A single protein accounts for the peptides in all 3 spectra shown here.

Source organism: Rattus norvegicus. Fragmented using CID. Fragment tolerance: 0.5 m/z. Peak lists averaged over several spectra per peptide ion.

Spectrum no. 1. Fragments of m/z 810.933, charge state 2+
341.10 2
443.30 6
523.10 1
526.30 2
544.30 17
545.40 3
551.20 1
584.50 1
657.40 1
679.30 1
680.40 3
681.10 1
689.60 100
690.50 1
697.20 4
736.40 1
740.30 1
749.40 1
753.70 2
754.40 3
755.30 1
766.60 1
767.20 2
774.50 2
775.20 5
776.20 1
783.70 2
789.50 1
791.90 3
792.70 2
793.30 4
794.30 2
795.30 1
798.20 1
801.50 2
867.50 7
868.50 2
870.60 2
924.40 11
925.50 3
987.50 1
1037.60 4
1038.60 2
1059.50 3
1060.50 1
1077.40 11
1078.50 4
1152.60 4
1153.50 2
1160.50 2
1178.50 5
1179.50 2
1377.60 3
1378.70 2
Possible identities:
* DQPGADLGPLITPQAK (firm, 99%)
Peak labels: 443.30 y4, 544.30 y5, 867.50 y8, 924.40 y9, 1037.60 y10, 1152.60 y11, 1377.60 y14, 689.60 y14++, 341.10 b3, 697.20 b7, 754.40 b8, 1077.40 b11, 1178.50 b12, 1059.50 b11-H2O, 1160.50 b12-H2O, 545.40 y5 isotope, 755.30 b8 isotope, 868.50 y8 isotope, 925.50 y9 isotope, 1038.60 y10 isotope, 1078.50 b11 isotope, 1153.50 y11 isotope, 1179.50 b12 isotope, 1378.70 y14 isotope

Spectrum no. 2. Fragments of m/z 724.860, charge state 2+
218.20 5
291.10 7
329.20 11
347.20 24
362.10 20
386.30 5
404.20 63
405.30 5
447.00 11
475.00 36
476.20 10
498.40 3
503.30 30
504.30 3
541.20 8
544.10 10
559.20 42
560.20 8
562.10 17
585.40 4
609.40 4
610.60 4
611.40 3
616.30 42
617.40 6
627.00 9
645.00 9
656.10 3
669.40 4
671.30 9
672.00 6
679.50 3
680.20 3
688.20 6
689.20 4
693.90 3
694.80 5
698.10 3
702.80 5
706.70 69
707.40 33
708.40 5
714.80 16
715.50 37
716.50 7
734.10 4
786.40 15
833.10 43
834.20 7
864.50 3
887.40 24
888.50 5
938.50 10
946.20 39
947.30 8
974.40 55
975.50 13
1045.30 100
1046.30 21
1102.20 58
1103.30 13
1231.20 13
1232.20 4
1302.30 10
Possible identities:
* C[Pyro-carbamidomethyl]M[Oxidation]ALSTAVLVGEAK (firm, 99%)
Peak labels: 218.20 y2, 347.20 y3, 404.20 y4, 503.30 y5, 616.30 y6, 786.40 y8, 887.40 y9, 974.40 y10, 291.10 b2, 362.10 b3, 475.00 b4, 562.10 b5, 734.10 b7, 833.10 b8, 946.20 b9, 1045.30 b10, 1102.20 b11, 1302.30 b13, 329.20 y3-H2O, 544.10 b5-H2O, 645.00 b6-H2O, 447.00 a4, 405.30 y4 isotope, 504.30 y5 isotope, 617.40 y6 isotope, 834.20 b8 isotope, 888.50 y9 isotope, 947.30 b9 isotope, 975.50 y10 isotope, 1046.30 b10 isotope, 1103.30 b11 isotope

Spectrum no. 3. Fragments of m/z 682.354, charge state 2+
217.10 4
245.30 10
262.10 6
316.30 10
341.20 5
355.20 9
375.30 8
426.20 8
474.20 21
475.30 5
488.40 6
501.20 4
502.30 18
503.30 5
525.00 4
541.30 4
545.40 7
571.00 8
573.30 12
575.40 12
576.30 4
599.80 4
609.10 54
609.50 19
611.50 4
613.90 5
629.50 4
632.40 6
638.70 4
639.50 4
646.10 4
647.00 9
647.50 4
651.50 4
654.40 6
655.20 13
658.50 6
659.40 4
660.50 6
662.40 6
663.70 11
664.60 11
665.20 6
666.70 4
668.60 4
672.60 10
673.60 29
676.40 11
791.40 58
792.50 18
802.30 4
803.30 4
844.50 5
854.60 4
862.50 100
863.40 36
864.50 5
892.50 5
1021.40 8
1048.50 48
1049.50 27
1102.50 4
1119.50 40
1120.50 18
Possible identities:
* FPAWADTSILSR (firm, 99%)
Peak labels: 262.10 y2, 375.30 y3, 488.40 y4, 575.40 y5, 676.40 y6, 791.40 y7, 862.50 y8, 1048.50 y9, 1119.50 y10, 609.10 y11++, 245.30 b2, 316.30 b3, 502.30 b4, 573.30 b5, 658.50 y6-H2O, 844.50 y8-H2O, 217.10 a2, 474.20 a4, 545.40 a5, 673.60 parent-H2O++, 503.30 b4 isotope, 576.30 y5 isotope, 792.50 y7 isotope, 863.40 y8 isotope, 1049.50 y9 isotope, 1120.50 y10 isotope

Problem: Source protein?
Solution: Methylmalonate-semialdehyde/malonate-semialdehyde dehydrogenase [acylating], mitochondrial (Aldh6a1, Q02253).

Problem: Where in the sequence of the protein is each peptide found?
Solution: FPAWADTSILSR (90-101), CMALSTAVLVGEAK (317-330), DQPGADLGPLITPQAK (349-364).

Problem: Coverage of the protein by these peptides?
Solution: 42/535 residues (8%).